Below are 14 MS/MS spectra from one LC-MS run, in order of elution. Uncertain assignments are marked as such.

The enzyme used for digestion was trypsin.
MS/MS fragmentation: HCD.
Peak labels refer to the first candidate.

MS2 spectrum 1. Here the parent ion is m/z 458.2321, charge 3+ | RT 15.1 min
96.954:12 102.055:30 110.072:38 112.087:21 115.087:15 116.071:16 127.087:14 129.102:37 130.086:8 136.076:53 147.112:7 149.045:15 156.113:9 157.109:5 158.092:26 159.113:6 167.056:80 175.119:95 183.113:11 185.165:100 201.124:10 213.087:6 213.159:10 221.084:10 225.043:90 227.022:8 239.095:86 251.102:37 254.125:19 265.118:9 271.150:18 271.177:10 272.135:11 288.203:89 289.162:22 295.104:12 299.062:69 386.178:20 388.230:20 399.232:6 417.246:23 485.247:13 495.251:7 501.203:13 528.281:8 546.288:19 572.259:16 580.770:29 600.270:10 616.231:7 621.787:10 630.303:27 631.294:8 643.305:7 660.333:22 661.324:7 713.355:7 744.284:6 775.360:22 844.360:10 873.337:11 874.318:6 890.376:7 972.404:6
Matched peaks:
y1: 175.12
y2: 288.20
y3: 417.25
y4: 546.29
y5: 660.33
y6: 775.36
y7: 890.38
y9++: 580.77
y10++: 630.30
b2: 213.16
b6: 713.36
y1-H2O: 157.11
y1-NH3: 158.09
y2-NH3: 271.18
y3-H2O: 399.23
y4-H2O: 528.28
y5-NH3: 643.31
y9-NH3++: 572.26
y10-NH3++: 621.79
a2: 185.17
internal-NRD: 386.18
internal-VNRD: 485.25
internal-NRDD: 501.20
imm E: 102.06
imm R-NH3: 112.09
Plausible peptides:
1. LVNRDDNEELR - very high, 99%
Modifications: none
Precursor error: +0.2 ppm
Stretches of unproven order: N3-R4

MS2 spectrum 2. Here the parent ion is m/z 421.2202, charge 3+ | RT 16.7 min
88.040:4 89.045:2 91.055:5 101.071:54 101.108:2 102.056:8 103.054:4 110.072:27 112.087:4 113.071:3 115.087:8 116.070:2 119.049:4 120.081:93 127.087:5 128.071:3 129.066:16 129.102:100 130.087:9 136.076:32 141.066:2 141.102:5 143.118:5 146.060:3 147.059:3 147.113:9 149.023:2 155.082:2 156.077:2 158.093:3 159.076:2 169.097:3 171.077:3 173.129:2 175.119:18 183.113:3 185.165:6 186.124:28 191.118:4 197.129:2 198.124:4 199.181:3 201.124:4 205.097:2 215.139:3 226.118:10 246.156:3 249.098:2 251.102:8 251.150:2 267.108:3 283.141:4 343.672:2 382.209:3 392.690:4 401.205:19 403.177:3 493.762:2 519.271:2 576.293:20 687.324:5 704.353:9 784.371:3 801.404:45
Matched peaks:
y1: 175.12
y2: 246.16
y4: 519.27
y5: 576.29
y6: 704.35
y7: 801.40
y7++: 401.21
y9++: 493.76
b2: 129.07
y1-NH3: 158.09
y3-NH3: 403.18
y6-NH3: 687.32
y7-NH3: 784.37
y7-NH3++: 392.69
a2: 101.07
internal-GK: 186.12
internal-PQ-CO: 198.12
internal-FG: 205.10
internal-PQ: 226.12
internal-PQG: 283.14
internal-PQGV: 382.21
imm K: 101.11
imm R-NH3: 112.09
imm F: 120.08
Plausible peptides:
1. GAFGKPQGVC(pam)AR - moderate, 75%

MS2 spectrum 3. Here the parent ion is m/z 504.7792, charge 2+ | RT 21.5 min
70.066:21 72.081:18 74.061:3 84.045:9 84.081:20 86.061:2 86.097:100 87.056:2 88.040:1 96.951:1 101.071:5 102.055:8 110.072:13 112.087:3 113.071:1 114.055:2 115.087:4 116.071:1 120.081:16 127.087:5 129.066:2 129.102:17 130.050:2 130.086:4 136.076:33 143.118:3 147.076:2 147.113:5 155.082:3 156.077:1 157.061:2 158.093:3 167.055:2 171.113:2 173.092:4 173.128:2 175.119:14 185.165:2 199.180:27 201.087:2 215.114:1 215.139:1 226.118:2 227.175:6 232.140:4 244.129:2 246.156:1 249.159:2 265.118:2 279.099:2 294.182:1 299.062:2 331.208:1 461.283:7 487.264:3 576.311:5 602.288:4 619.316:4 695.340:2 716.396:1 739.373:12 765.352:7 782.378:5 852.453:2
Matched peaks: none made
Plausible peptides: unknown

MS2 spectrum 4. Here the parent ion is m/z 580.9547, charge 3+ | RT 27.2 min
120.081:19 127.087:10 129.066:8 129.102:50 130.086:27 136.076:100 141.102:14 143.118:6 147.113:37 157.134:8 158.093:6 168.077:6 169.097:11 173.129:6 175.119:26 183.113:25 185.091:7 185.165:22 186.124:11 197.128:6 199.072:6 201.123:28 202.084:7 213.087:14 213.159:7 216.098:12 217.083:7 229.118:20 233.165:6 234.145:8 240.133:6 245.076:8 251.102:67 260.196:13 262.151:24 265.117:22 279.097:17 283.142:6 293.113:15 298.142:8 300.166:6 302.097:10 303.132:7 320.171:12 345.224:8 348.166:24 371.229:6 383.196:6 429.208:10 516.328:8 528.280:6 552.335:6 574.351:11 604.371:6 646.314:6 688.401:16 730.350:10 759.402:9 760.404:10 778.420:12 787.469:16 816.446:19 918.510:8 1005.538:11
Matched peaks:
y1: 147.11
y2: 260.20
y4: 574.35
y5: 688.40
y6: 787.47
y7: 918.51
y8: 1005.54
b2: 229.12
y1-H2O: 129.10
y1-NH3: 130.09
y3-H2O: 371.23
a2: 201.12
internal-TNS: 303.13
internal-NK(cam)E: 429.21
internal-VNK(cam)E: 528.28
imm Y: 136.08
Plausible peptides:
1. IDYETNSMVNK(cam)EIK - moderate, 70%

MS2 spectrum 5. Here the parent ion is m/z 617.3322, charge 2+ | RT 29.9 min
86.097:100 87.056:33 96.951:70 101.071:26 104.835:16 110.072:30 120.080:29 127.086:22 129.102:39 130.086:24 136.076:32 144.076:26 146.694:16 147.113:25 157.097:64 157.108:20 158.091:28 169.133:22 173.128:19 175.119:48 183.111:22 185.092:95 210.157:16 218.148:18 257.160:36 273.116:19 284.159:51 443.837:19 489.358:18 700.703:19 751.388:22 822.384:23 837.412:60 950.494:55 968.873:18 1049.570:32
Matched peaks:
y1: 175.12
y7: 837.41
y8: 950.49
y9: 1049.57
b2: 185.09
b3: 284.16
y1-H2O: 157.11
y1-NH3: 158.09
a2: 157.10
internal-SAN: 273.12
imm L/I: 86.10
imm N: 87.06
imm Y: 136.08
Plausible peptides:
1. SPVLSANIYNR - moderate, 70%

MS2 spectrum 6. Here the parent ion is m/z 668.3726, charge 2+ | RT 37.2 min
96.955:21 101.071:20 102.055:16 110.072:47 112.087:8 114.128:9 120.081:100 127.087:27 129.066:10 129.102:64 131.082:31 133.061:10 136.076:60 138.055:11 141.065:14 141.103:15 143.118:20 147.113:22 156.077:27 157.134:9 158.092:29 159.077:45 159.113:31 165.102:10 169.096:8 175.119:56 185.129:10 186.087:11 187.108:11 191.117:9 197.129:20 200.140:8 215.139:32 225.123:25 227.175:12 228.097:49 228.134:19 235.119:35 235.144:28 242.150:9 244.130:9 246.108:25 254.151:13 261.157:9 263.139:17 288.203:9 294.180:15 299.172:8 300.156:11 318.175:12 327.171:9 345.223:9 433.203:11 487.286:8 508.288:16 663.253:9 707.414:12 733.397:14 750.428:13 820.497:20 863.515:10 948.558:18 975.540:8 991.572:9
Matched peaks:
y1: 175.12
y2: 288.20
y3: 345.22
y4: 508.29
y6: 750.43
y7: 863.52
y8: 991.57
b2: 159.08
b3: 246.11
y1-NH3: 158.09
y6-NH3: 733.40
b2-H2O: 141.07
b3-H2O: 228.10
b4-H2O: 327.17
a2: 131.08
imm Q: 101.07
imm R-NH3: 112.09
imm Y: 136.08
Plausible peptides:
1. SASVQLAK(carb)YGIR - high, 90%
Modifications: carbamylation on K8
Precursor error: -0.0 ppm
Stretches of unproven order: S1-A2, A7-K8

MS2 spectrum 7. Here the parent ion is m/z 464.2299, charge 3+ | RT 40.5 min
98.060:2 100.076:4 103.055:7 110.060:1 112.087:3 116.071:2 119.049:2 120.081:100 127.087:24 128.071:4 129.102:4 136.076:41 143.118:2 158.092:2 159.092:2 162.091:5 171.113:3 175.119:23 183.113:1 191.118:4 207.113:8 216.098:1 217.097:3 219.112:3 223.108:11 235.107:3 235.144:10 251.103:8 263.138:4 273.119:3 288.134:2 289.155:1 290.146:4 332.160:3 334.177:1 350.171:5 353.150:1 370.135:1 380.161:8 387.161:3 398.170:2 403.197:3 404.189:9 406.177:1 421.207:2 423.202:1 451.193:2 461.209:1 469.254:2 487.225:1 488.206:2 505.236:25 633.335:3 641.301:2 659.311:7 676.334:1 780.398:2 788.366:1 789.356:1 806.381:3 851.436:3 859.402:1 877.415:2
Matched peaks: none made
Plausible peptides: unknown

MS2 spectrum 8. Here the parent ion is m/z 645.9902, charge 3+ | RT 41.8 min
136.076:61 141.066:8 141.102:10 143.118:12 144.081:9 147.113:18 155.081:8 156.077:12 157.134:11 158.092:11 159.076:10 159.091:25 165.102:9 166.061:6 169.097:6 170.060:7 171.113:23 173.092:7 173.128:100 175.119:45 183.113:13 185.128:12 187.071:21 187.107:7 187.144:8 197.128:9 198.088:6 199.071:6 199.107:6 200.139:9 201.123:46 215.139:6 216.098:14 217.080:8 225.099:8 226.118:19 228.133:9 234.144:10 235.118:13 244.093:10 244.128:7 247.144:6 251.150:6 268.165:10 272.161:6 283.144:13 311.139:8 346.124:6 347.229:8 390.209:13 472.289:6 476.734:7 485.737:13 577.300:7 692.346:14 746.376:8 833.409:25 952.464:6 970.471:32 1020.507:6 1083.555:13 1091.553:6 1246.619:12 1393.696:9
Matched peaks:
y1: 175.12
y3: 390.21
y6: 746.38
y7: 833.41
y8: 970.47
y8++: 485.74
y9: 1083.56
y10: 1246.62
y11: 1393.70
b2: 171.11
y1-NH3: 158.09
y8-H2O: 952.46
y8-H2O++: 476.73
a2: 143.12
a3: 272.16
internal-GSV-H2O: 226.12
internal-GEG: 244.09
internal-GSV: 244.13
imm Y: 136.08
Plausible peptides:
1. LGEGSVFYIHSNLESQR - very high, 99%
Modifications: none
Precursor error: +0.1 ppm
Stretches of unproven order: L1-G2, E3-V6, N12-E14, S15-Q16

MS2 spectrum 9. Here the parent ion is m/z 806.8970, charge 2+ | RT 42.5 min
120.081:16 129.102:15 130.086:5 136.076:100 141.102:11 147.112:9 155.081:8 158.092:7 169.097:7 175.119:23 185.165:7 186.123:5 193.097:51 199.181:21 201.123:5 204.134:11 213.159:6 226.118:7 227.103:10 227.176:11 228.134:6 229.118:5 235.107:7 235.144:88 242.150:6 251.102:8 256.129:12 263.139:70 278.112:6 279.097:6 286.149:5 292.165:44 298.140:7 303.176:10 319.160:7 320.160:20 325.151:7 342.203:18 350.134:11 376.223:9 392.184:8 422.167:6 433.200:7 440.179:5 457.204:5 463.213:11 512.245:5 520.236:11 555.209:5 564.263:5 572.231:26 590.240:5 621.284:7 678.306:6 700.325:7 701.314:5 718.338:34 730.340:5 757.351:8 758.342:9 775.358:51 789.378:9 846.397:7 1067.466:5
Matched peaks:
y1: 147.11
y2: 319.16
y3: 433.20
y4: 520.24
y5: 621.28
y6: 678.31
y7: 775.36
y8: 846.40
b2: 263.14
b3: 376.22
y1-H2O: 129.10
y1-NH3: 130.09
y7-H2O: 757.35
a2: 235.14
internal-AP-CO: 141.10
internal-PG: 155.08
internal-AP: 169.10
internal-VL-CO: 185.17
internal-LL-CO: 199.18
internal-LD-CO: 201.12
internal-VL: 213.16
internal-APG: 226.12
internal-LL: 227.18
internal-LD: 229.12
internal-YA: 235.11
internal-DY-CO: 251.10
internal-PGT: 256.13
internal-DY: 279.10
internal-LLD: 342.20
internal-DYA: 350.13
internal-LDY: 392.18
internal-PGTSN: 457.20
imm Y: 136.08
Plausible peptides:
1. YVLLDYAPGTSND(cam)K - moderate, 70%

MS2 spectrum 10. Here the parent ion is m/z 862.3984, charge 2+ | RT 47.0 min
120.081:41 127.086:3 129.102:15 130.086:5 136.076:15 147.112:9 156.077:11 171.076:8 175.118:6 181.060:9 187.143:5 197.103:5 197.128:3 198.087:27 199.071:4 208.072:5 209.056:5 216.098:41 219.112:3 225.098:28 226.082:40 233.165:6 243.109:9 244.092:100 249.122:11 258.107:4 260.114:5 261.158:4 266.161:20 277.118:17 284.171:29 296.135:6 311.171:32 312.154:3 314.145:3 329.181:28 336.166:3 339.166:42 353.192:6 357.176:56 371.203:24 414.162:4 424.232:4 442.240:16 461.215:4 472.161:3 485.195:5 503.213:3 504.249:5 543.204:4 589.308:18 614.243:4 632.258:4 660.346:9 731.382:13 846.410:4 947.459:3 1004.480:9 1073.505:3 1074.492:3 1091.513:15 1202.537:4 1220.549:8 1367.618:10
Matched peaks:
y1: 147.11
y2: 284.17
y3: 371.20
y4: 442.24
y5: 589.31
y6: 660.35
y7: 731.38
y8: 846.41
y9: 947.46
y10: 1004.48
y11: 1091.51
y12: 1220.55
y13: 1367.62
b2: 244.09
b3: 357.18
b4: 504.25
y1-H2O: 129.10
y1-NH3: 130.09
y2-H2O: 266.16
y3-H2O: 353.19
y4-H2O: 424.23
y11-H2O: 1073.51
y11-NH3: 1074.49
y12-H2O: 1202.54
b2-H2O: 226.08
b3-H2O: 339.17
a2: 216.10
a3: 329.18
internal-SH-CO: 197.10
internal-AF: 219.11
internal-SH: 225.10
internal-IF-CO: 233.17
internal-FE-CO: 249.12
internal-DAA: 258.11
internal-IF: 261.16
internal-FE: 277.12
internal-ASH: 296.14
imm F: 120.08
Plausible peptides:
1. (fo)-NTIFESGTDAAFASHK - high, 85%
Modifications: formylation on the N-terminus
Precursor error: -1.6 ppm
Stretches of unproven order: N1-T2

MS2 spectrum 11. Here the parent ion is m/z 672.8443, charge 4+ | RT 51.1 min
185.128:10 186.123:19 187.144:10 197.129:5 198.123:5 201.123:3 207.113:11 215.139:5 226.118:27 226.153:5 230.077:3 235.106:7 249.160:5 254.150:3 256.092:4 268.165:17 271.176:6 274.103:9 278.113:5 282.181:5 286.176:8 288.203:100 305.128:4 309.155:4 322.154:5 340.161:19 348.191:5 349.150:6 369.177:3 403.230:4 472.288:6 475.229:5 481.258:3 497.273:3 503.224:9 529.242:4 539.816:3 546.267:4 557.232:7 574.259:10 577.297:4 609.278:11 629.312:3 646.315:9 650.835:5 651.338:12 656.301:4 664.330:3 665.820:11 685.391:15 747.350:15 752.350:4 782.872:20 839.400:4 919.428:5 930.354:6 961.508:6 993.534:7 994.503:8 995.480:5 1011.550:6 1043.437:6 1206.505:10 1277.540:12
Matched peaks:
y2: 288.20
y3: 403.23
y5: 646.32
y10++: 609.28
y11++: 665.82
y12++: 747.35
y13++: 782.87
b3: 274.10
b6: 685.39
b10: 1011.55
y2-NH3: 271.18
b3-H2O: 256.09
b4-H2O: 369.18
b10-H2O: 993.53
b10-H2O++: 497.27
internal-IA: 185.13
internal-TI-CO: 187.14
internal-TI-H2O: 197.13
internal-AY-CO: 207.11
internal-TI: 215.14
internal-PAG: 226.12
internal-DN: 230.08
internal-AY: 235.11
internal-TIA-H2O: 268.17
internal-LPA: 282.18
internal-TIA: 286.18
internal-IAY: 348.19
Plausible peptides:
1. GDTIK(cam)LPAGTIAYLANRDDNEDLR - very low, 35%

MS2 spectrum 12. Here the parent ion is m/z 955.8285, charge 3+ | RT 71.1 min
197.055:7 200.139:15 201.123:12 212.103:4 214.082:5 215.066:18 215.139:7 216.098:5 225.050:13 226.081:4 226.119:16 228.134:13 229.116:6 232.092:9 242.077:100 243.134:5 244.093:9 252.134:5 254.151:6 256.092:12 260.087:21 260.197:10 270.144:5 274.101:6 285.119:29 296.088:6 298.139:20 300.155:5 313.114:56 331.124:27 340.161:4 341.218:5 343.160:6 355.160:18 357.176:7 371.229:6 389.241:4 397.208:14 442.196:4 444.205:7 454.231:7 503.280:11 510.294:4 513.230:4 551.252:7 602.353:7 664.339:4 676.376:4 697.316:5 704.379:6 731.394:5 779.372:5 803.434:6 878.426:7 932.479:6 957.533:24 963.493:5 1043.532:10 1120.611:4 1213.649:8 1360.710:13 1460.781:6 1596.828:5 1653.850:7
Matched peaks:
y2: 260.20
y3: 389.24
y4: 503.28
y5: 602.35
y6: 731.39
y9: 1043.53
y11: 1213.65
y12: 1360.71
y14: 1596.83
y15: 1653.85
b2: 260.09
b3: 331.12
b4: 444.21
y3-H2O: 371.23
b2-H2O: 242.08
b3-H2O: 313.11
b5-H2O: 513.23
a2: 232.09
internal-IS: 201.12
internal-EL-CO: 215.14
internal-NE-CO: 216.10
internal-NE-H2O: 226.08
internal-PQ: 226.12
internal-EV: 229.12
internal-EL: 243.13
internal-NE: 244.09
internal-ATP-H2O: 252.13
internal-ATP: 270.14
internal-PAE: 298.14
internal-AEV: 300.16
internal-EVN: 343.16
internal-PQE: 355.16
internal-QEV: 357.18
internal-PAEV: 397.21
internal-SPQE: 442.20
internal-PQEV: 454.23
internal-PAEVL: 510.29
internal-PQEVNE: 697.32
Plausible peptides:
1. (cam)-DSAISATPAEVLGHVFGLSPQEVNELK - moderate, 70%

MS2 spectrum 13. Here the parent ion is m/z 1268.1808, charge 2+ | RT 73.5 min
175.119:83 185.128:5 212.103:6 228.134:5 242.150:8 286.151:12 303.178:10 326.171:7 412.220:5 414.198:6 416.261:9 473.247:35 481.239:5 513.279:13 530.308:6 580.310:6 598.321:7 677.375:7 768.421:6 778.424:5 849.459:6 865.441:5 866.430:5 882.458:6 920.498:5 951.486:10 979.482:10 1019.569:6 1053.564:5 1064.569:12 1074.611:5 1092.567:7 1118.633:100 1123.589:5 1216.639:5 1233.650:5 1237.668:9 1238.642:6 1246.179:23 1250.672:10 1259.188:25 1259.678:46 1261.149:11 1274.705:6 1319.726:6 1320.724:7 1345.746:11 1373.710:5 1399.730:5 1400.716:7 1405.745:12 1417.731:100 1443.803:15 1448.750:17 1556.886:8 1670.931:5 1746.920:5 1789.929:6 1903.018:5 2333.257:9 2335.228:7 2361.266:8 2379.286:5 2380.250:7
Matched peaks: none made
Plausible peptides: no confident match

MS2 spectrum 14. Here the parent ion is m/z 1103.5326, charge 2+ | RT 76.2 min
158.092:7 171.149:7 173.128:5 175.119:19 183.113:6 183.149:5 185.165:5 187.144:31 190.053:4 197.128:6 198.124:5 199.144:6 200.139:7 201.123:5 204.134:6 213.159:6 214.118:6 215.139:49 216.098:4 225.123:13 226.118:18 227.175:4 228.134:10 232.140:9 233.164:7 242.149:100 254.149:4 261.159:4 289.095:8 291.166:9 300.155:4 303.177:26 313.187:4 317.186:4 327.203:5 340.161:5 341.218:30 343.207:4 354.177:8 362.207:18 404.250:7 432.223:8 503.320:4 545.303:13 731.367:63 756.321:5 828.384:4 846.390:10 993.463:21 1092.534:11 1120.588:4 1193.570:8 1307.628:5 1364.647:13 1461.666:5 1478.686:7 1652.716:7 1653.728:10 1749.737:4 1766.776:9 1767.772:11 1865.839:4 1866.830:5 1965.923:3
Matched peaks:
y1: 175.12
y2: 232.14
y3: 303.18
y4: 432.22
y5: 545.30
y7: 731.37
y8: 846.39
y9: 993.46
y10: 1092.53
y11: 1193.57
y12: 1307.63
y13: 1364.65
y14: 1478.69
y16: 1766.78
y17: 1865.84
b2: 242.15
b3: 341.22
y1-NH3: 158.09
y8-H2O: 828.38
y14-NH3: 1461.67
y16-NH3: 1749.74
b2-NH3: 225.12
internal-VV-CO: 171.15
internal-TV-CO: 173.13
internal-TV-H2O: 183.11
internal-VV: 199.14
internal-QV-CO: 200.14
internal-TV: 201.12
internal-VN: 214.12
internal-NT: 216.10
internal-QV: 228.13
internal-NC(pam): 289.10
internal-GEL: 300.16
internal-VVN: 313.19
internal-QVV: 327.20
y16 isotope: 1767.77
y17 isotope: 1866.83
Plausible peptides:
1. LQVVNC(pam)NGNTVFDGELEAGR - moderate, 75%